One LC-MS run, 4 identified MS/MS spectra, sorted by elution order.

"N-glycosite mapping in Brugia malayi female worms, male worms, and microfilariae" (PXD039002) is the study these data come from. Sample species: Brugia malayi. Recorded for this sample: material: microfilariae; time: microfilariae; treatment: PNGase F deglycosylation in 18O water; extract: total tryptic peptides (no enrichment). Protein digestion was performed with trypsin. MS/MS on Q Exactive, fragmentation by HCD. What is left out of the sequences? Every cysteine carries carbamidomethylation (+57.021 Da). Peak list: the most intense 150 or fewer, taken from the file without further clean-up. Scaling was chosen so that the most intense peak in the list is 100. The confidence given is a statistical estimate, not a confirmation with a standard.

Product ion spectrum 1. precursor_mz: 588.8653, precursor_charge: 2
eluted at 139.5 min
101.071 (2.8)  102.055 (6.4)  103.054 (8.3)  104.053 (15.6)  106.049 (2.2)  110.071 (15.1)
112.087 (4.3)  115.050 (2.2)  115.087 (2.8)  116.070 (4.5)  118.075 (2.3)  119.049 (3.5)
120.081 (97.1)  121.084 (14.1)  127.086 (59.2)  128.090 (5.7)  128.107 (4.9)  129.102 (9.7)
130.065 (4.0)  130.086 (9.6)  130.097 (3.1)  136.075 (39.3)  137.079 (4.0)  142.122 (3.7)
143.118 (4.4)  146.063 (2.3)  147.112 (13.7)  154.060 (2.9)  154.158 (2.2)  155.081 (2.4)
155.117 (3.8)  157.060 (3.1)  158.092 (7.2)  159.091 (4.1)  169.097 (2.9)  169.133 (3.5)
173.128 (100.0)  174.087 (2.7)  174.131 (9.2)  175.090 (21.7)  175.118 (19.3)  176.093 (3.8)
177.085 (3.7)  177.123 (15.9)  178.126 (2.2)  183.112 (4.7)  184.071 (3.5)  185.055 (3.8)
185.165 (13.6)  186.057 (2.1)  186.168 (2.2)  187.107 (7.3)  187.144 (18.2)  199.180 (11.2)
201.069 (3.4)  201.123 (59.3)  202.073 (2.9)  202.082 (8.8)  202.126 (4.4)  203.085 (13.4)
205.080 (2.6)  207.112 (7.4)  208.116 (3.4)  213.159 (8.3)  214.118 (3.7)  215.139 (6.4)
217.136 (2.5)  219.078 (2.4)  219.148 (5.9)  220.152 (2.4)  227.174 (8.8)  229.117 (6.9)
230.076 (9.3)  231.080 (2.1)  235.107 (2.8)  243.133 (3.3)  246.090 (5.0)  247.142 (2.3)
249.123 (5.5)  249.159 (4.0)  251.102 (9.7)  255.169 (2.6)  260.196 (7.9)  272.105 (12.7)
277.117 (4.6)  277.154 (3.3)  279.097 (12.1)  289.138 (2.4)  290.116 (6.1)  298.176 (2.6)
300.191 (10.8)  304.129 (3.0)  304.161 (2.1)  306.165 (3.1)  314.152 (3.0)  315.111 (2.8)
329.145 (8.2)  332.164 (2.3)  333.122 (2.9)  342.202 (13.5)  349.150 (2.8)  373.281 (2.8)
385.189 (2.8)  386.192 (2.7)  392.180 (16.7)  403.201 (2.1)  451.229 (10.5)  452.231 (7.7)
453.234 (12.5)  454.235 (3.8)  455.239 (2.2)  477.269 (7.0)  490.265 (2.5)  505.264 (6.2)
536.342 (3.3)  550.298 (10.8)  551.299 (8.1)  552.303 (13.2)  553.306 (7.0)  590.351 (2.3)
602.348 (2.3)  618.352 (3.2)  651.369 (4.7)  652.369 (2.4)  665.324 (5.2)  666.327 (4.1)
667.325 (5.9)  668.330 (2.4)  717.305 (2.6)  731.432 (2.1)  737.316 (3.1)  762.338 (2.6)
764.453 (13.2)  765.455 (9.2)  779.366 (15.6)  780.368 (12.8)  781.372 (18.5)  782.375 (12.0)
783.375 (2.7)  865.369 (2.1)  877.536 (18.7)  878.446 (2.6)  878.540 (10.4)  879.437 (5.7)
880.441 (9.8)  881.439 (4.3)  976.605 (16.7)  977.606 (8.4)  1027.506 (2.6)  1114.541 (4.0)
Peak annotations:
- y_1-H2O, 129.102
- y_1-NH3, 130.086
- imm(Y), 136.075
- imm(Y) M+1, 137.079
- y_1, 147.112
- a_2, 173.128
- a_2 M+1, 174.131
- b_2-H2O, 183.112
- b_2, 201.123
- b_2 M+1, 202.126
- y_2, 260.196
- b_3, 300.191
- int. LLD, 342.202
- y_3, 373.281
- int. LDY, 392.180
- int. LLDY, 505.264
- y_4, 536.342
- y_5, 651.369
- y_5 M+1, 652.369
- y_6, 764.453
- y_6 M+1, 765.455
- y_7, 877.536
- y_7 M+1, 878.540
- y_8, 976.605
- y_8 M+1, 977.606
Proposed peptides: {"SLVLLDYLIK": "very high, 99%"}
Calculated mass: 1175.7166 Da | Matched intensity: 32% | From protein: BMA-EPN-1 (Bma-epn-1, A0A0K0JJB7) | Location: 118-127 | Precursor neutral mass: 1175.716 Da
Likely interfering peptide: AMSIMNSFVNDVFER/3 at m/z 587.28, with y_1 175.118, b_2 203.085, b_3 290.116, y_2 304.161, b_4 403.201, y_3 451.229, y_4 550.298, y_5 665.324, y_6 779.366

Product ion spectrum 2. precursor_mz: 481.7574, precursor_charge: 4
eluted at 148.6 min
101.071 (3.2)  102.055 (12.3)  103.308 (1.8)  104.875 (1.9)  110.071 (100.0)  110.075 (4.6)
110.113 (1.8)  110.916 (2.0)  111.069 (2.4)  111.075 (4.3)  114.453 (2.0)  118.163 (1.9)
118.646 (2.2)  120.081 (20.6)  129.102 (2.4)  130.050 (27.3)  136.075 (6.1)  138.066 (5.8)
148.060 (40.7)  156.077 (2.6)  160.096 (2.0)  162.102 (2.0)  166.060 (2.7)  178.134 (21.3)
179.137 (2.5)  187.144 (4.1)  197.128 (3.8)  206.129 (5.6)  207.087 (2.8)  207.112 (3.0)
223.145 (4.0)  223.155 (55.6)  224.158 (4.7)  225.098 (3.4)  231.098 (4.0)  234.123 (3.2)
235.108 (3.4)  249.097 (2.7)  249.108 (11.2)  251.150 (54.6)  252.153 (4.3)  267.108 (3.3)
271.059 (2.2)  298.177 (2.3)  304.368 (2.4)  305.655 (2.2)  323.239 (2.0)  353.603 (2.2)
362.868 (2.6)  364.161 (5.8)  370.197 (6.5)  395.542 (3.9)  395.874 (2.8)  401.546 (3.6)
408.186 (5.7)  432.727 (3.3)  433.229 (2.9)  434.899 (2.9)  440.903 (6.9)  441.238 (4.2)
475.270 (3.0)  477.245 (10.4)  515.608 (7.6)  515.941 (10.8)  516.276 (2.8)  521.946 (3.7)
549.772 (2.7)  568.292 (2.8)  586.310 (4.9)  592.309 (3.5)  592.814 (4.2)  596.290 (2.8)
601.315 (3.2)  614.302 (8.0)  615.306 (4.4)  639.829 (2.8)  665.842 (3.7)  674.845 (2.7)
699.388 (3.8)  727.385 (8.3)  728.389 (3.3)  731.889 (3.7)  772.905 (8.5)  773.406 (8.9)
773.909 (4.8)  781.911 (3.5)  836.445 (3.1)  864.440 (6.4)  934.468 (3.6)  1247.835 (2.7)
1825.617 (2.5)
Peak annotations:
- imm(E), 102.055
- imm(H), 110.071
- imm(F), 120.081
- y_1-H2O, 130.050
- y_1, 148.060
- int. HS-H2O, 207.087
- int. SF-CO, 207.112
- a_2, 223.155
- a_2 M+1, 224.158
- int. HS, 225.098
- y_2-H2O, 231.098
- int. SF, 235.108
- int. EH-H2O, 249.097
- y_2, 249.108
- b_2, 251.150
- b_2 M+1, 252.153
- int. EH, 267.108
- int. PEH, 364.161
- b_7²⁺, 432.727
- b_7²⁺ M+1, 433.229
- b_4, 477.245
- a_5, 586.310
- b_10-H2O²⁺, 592.309
- b_10-H2O²⁺ M+1, 592.814
- b_5-H2O, 596.290
- b_10²⁺, 601.315
- b_5, 614.302
- b_5 M+1, 615.306
- b_11-H2O²⁺, 665.842
- b_11²⁺, 674.845
- a_6, 699.388
- b_6, 727.385
- b_6 M+1, 728.389
- b_13-H2O²⁺, 772.905
- b_13-H2O²⁺ M+1, 773.406
- b_13-H2O²⁺ M+2, 773.909
- b_13²⁺, 781.911
- a_7, 836.445
- b_7, 864.440
Proposed peptides: {"HLPEHIHIHSFITLTE": "very high, 99%"}
Calculated mass: 1923.0003 Da | Matched intensity: 70% | From protein: Adenine phosphoribosyltransferase (Bm13892, A0A0K0IZE9) | Location: 212-227 | Precursor neutral mass: 1923.000 Da

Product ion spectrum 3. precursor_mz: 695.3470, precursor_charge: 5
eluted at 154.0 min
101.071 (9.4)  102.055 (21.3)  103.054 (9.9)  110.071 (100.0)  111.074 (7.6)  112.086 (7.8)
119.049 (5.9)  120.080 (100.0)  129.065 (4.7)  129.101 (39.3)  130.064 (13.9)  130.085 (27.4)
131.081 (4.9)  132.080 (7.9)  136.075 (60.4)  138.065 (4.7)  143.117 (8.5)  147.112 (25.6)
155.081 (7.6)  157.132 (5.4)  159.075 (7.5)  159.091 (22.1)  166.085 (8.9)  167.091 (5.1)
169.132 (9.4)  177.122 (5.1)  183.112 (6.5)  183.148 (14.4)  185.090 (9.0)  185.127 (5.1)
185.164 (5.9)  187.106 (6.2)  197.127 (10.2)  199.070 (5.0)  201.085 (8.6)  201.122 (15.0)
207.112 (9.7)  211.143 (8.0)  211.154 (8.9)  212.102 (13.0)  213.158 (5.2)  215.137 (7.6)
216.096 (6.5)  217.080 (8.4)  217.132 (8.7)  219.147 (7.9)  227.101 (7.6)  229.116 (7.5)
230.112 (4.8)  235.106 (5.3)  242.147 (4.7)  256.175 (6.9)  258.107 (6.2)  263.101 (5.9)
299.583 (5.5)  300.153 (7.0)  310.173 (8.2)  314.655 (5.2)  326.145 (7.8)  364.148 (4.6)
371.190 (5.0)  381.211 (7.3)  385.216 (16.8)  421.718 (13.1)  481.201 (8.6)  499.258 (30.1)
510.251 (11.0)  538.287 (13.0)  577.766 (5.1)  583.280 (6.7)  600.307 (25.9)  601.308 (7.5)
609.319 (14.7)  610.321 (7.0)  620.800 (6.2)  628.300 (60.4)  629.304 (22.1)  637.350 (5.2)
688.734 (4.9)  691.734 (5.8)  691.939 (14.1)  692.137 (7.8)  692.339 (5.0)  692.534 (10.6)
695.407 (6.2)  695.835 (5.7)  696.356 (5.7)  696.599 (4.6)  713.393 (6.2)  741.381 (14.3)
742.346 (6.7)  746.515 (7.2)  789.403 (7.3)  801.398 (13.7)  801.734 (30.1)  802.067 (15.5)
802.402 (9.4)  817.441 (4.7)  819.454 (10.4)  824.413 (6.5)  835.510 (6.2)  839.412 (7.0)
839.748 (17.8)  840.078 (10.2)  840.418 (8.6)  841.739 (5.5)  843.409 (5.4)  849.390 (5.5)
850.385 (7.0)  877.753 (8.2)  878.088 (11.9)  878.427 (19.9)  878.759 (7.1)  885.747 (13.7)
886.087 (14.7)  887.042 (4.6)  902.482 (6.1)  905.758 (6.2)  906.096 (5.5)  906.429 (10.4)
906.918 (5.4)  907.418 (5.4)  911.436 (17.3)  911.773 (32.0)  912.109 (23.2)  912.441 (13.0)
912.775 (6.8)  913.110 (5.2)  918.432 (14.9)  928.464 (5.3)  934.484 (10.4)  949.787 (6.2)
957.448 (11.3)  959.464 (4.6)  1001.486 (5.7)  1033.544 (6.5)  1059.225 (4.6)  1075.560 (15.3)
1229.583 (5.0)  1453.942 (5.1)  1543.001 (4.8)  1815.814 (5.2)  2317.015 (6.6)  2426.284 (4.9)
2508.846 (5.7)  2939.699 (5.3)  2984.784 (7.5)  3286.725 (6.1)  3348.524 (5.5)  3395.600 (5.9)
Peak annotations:
- imm(E), 102.055
- imm(H), 110.071
- imm(H) M+1, 111.074
- imm(R-NH3), 112.086
- b_2-NH3²⁺, 120.080
- y_1-H2O, 129.101
- y_1-NH3, 130.085
- imm(Y), 136.075
- y_1, 147.112
- int. SL-H2O, 183.112
- int. PI-CO, 183.148
- int. IV-CO, 185.164
- int. LT-H2O, 197.127
- int. TD-H2O, 199.070
- int. EA, 201.085
- int. SL, 201.122
- int. AY-CO, 207.112
- int. PI, 211.143
- int. NP, 212.102
- int. IV, 213.158
- int. LT, 215.137
- int. TD, 217.080
- int. PE, 227.101
- int. VE, 229.116
- int. AY, 235.106
- b_2, 256.175
- int. VEA, 300.153
- y_2, 310.173
- b_5²⁺, 314.655
- int. EAY, 364.148
- y_3, 381.211
- b_3, 385.216
- b_7²⁺, 421.718
- int. HEVD, 481.201
- b_4, 499.258
- y_4, 510.251
- a_5, 600.307
- a_5 M+1, 601.308
- y_5, 609.319
- y_5 M+1, 610.321
- b_5, 628.300
- b_5 M+1, 629.304
- p-H2O⁵⁺, 691.734
- p-NH3⁵⁺, 691.939
- p-NH3⁵⁺ M+1, 692.137
- p-NH3⁵⁺ M+2, 692.339
- p-NH3⁵⁺ M+3, 692.534
- a_6, 713.393
- b_6, 741.381
- y_20³⁺, 801.398
- y_20³⁺ M+1, 801.734
- y_20³⁺ M+2, 802.067
- y_20³⁺ M+3, 802.402
- y_7, 819.454
- b_7-H2O, 824.413
- y_21³⁺, 839.412
- y_21³⁺ M+1, 839.748
- y_21³⁺ M+2, 840.078
- y_21³⁺ M+3, 840.418
- y_22³⁺, 877.753
- y_22³⁺ M+1, 878.088
- y_22³⁺ M+2, 878.427
- y_22³⁺ M+3, 878.759
- y_23³⁺, 911.436
- y_23³⁺ M+1, 911.773
- y_23³⁺ M+2, 912.109
- y_23³⁺ M+3, 912.441
- y_8, 934.484
- b_8, 957.448
- y_17²⁺, 1001.486
- y_9, 1033.544
Proposed peptides: {"RVENELTDNPFRPEESLFHEVDPIVEAYK": "very high, 99%"}
Calculated mass: 3471.6947 Da | Matched intensity: 67% | Precursor neutral mass: 3471.699 Da

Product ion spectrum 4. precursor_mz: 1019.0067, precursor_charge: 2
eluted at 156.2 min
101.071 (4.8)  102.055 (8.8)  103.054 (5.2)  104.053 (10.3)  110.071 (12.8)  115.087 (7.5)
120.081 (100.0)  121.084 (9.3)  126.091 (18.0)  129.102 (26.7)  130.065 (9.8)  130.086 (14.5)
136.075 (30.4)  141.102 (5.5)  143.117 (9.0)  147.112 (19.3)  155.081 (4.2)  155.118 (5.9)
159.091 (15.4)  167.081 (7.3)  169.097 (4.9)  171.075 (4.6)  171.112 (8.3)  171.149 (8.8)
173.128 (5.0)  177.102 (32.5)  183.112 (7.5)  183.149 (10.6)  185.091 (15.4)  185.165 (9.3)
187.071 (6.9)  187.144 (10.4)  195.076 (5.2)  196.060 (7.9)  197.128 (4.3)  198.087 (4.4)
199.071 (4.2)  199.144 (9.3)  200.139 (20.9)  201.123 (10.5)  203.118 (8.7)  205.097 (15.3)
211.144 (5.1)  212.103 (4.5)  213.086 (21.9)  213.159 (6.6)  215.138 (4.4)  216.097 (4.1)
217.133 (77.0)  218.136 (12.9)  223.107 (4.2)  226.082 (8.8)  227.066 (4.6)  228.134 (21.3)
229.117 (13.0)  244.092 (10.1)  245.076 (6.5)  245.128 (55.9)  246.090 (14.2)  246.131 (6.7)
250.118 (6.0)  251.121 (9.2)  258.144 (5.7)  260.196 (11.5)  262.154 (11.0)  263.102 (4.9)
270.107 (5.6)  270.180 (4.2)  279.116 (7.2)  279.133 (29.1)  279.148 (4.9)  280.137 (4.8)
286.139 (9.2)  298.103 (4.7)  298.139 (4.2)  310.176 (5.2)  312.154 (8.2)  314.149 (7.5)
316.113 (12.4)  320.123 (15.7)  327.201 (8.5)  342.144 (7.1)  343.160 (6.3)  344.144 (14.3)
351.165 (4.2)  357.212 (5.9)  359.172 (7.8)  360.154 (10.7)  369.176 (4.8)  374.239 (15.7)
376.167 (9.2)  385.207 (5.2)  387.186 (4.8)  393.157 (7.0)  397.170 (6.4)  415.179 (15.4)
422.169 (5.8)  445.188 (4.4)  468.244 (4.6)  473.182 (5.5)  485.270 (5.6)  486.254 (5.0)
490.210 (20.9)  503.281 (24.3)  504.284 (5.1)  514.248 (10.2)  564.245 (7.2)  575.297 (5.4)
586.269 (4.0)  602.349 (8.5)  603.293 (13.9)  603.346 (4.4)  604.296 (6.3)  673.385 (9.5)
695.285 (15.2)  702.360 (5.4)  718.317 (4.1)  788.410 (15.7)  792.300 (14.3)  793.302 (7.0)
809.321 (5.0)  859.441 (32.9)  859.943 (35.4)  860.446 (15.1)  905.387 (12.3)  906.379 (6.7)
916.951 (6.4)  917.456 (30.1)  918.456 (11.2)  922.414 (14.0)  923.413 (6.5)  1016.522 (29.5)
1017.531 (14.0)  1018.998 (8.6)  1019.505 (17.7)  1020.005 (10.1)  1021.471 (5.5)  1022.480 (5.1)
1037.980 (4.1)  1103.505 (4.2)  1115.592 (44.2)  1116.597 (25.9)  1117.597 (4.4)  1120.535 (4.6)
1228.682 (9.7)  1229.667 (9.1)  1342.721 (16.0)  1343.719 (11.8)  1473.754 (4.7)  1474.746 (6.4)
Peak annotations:
- imm(E), 102.055
- imm(M), 104.053
- imm(F), 120.081
- imm(F) M+1, 121.084
- y_1-H2O, 129.102
- y_1-NH3, 130.086
- y_1, 147.112
- a_2, 177.102
- b_2, 205.097
- y_2, 260.196
- int. DAV, 286.139
- int. EDA-H2O, 298.103
- int. EDA, 316.113
- b_3, 320.123
- int. NIV, 327.201
- int. VEN, 343.160
- int. VED, 344.144
- y_3-NH3, 357.212
- int. MNI, 359.172
- int. FDP, 360.154
- y_3, 374.239
- int. PFM, 376.167
- int. FMN, 393.157
- int. VEDA, 415.179
- y_4-H2O, 485.270
- y_4-NH3, 486.254
- int. PFMN, 490.210
- y_4, 503.281
- y_4 M+1, 504.284
- b_5, 564.245
- y_5, 602.349
- int. PFMNI, 603.293
- int. PFMNI M+1, 604.296
- y_6, 673.385
- b_6, 695.285
- int. PFMNIV, 702.360
- y_7, 788.410
- b_7-NH3, 792.300
- b_7-NH3 M+1, 793.302
- b_7, 809.321
- y_15²⁺, 859.441
- y_15²⁺ M+1, 859.943
- y_15²⁺ M+2, 860.446
- b_8-NH3, 905.387
- y_16²⁺, 916.951
- y_8, 917.456
- y_8 M+1, 918.456
- b_8, 922.414
- b_8 M+1, 923.413
- y_9, 1016.522
- y_9 M+1, 1017.531
- p²⁺, 1018.998
- p²⁺ M+1, 1019.505
- p²⁺ M+2, 1020.005
- b_9, 1021.471
- b_9 M+1, 1022.480
- y_10, 1115.592
- y_10 M+1, 1116.597
- y_10 M+2, 1117.597
- b_10, 1120.535
- y_11, 1228.682
- y_12, 1342.721
- y_12 M+1, 1343.719
- y_13, 1473.754
- y_13 M+1, 1474.746
Proposed peptides: {"GFDPFMNIVVEDAVENLK": "very high, 99%"}
Calculated mass: 2035.9925 Da | Matched intensity: 54% | From protein: Small nuclear ribonucleoprotein G (bma-snr-7, A0A0I9N7Z1) | Location: 33-50 | Precursor neutral mass: 2035.999 Da